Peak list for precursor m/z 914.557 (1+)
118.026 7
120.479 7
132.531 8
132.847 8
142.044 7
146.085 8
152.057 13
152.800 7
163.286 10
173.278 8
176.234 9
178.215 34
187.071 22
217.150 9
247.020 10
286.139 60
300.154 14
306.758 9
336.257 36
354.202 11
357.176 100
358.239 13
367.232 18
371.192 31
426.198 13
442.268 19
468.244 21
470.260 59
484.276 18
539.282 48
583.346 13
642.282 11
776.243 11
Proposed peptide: DAVALLSLI
Confidence in the match: 0.70
Could also be: IDAGLLSII [0.20]; DAILGLLSL [0.05]
Fragment annotation (first sequence): 357.176 = b(4)+, 286.139 = b(3)+, 470.260 = b(5)+, 187.071 = b(2)+, 442.268 = a(5)+, 583.346 = b(6)+

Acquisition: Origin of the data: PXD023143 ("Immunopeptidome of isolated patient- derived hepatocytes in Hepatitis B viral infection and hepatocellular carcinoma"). The biological material was derived from Homo sapiens. Sample details: extract: HLA-I bound peptides (immunoprecipitation). The peptides were not produced by a protease digestion step. Which instrument and fragmentation? Orbitrap Fusion Lumos and HCD.